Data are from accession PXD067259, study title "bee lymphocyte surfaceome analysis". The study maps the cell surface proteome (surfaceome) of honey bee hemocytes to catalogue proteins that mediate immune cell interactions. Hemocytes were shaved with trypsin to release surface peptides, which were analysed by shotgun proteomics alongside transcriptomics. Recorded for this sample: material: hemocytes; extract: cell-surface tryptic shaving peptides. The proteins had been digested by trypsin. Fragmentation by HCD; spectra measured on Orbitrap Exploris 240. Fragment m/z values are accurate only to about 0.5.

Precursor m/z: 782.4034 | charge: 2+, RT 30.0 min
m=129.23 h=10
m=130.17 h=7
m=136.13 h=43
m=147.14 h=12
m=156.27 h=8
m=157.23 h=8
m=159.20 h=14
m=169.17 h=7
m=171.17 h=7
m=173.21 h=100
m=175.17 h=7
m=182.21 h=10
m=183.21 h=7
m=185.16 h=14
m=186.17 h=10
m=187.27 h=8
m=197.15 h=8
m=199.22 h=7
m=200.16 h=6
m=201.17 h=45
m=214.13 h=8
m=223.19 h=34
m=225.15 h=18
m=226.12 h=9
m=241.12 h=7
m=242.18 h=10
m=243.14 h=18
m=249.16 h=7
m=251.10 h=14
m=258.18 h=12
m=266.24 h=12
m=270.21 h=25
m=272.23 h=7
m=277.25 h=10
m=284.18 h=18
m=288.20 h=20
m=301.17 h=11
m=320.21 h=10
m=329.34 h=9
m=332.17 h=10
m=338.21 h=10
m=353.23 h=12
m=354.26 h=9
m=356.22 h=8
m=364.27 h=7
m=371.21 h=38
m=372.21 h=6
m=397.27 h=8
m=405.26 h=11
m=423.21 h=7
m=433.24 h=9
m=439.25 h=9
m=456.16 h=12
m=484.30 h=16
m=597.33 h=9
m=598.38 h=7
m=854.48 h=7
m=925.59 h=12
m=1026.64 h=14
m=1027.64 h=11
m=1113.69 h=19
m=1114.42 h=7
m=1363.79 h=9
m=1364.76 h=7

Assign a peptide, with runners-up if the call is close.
{"SLSYSTAQELISHK": "almost certain"}

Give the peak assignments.
129.23  y1-H2O+
136.13  immonium Y
147.14  y1+
173.21  a2+
201.17  b2+
266.24  y2-H2O+
270.21  b3-H2O+
284.18  y2+
288.20  b3+
353.23  y3-H2O+
371.21  y3+
372.21  y3+ isotope
423.21  a4+
433.24  b4-H2O+
484.30  y4+
597.33  y5+
854.48  y7+
925.59  y8+
1026.64  y9+
1027.64  y9+ isotope
1113.69  y10+
1363.79  y12+
1364.76  y12+ isotope

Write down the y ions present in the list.
y1, y2, y3, y4, y5, y7, y8, y9, y10 and y12.